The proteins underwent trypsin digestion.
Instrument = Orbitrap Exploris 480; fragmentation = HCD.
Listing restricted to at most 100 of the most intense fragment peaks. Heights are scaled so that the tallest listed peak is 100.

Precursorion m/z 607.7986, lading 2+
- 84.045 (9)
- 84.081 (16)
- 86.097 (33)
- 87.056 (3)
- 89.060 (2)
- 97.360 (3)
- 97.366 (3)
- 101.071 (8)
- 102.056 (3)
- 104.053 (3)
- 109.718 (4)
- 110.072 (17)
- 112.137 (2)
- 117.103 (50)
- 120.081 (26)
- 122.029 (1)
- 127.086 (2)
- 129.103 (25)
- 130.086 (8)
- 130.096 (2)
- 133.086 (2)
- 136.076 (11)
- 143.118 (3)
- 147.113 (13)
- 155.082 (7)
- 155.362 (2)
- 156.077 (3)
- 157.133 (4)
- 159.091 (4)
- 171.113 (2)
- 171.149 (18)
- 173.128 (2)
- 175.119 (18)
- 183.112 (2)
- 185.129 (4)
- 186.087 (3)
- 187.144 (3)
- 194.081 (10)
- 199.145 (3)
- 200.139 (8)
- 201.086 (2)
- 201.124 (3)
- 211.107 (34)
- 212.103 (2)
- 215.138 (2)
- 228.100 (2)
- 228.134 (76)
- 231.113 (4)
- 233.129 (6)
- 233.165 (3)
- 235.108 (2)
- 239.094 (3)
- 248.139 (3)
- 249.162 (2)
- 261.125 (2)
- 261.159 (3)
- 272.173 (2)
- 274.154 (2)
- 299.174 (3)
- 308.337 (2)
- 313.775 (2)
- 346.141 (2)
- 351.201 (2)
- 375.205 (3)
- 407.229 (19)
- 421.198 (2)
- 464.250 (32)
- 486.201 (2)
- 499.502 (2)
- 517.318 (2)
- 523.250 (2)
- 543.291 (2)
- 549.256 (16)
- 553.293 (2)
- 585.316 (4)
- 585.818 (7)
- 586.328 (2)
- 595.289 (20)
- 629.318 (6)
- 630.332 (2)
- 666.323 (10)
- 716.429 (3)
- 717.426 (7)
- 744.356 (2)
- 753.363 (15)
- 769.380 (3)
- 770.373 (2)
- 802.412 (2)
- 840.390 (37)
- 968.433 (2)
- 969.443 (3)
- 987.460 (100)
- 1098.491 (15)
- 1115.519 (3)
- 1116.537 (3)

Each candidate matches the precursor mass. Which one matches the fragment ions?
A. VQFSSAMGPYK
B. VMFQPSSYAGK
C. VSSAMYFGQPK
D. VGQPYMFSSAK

Choose A, VQFSSAMGPYK. b and y ions with a match: 11 for A, 3 for B, 2 for C and 2 for D.

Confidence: confident
Assigned peaks:
m/z 987.460: y9
m/z 228.134: b2
m/z 840.390: y8
m/z 211.107: b2-NH3
m/z 464.250: y4
m/z 120.081: immonium F
m/z 129.103: y1-H2O
m/z 595.289: y5
m/z 407.229: y3
m/z 84.081: immonium K-NH3
m/z 1098.491: y10-NH3
m/z 753.363: y7
m/z 147.113: y1
m/z 136.076: immonium Y
m/z 666.323: y6
m/z 84.045: immonium Q-NH3
m/z 200.139: a2
m/z 101.071: immonium Q
m/z 130.086: y1-NH3
m/z 155.082: int. GP
m/z 233.129: int. PY-CO
m/z 104.053: immonium M
m/z 969.443: y9-H2O
m/z 1115.519: y10
m/z 375.205: b3
m/z 261.125: int. PY
m/z 127.086: int. GP-CO
m/z 235.108: int. FS